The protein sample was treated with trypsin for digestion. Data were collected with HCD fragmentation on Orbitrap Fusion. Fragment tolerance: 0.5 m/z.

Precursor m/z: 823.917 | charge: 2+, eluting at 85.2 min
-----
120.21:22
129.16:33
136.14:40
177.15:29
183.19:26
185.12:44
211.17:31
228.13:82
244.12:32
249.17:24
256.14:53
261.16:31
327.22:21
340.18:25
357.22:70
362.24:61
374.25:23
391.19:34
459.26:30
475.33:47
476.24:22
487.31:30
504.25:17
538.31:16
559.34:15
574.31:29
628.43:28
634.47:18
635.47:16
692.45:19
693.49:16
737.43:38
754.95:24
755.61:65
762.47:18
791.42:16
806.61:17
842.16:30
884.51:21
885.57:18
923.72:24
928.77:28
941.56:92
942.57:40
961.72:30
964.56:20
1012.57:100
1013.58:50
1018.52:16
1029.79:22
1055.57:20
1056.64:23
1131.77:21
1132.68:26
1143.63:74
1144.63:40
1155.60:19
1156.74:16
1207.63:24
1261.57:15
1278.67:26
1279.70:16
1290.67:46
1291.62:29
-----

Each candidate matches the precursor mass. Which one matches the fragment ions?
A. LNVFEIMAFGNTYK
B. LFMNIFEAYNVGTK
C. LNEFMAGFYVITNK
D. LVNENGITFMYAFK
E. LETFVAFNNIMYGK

Option: C; peptide: LNEFMAGFYVITNK. Matches among the b and y ions: 2 for A, 3 for B, 14 for C, 2 for D and 1 for E.

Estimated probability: 99%
Identified fragments:
imm. F: 120.21
y1-H2O: 129.16
imm. Y: 136.14
b2-NH3: 211.17
b2: 228.13
y2: 261.16
b3-NH3: 340.18
b3: 357.22
y3: 362.24
y4: 475.33
b4-NH3: 487.31
b4: 504.25
y5: 574.31
y6: 737.43
y7: 884.51
y8: 941.56
y8 isotope: 942.57
y9: 1012.57
y9 isotope: 1013.58
b9-H2O: 1055.57
y10: 1143.63
y10 isotope: 1144.63
b10-NH3: 1155.60
b10-NH3 isotope: 1156.74
y11: 1290.67
y11 isotope: 1291.62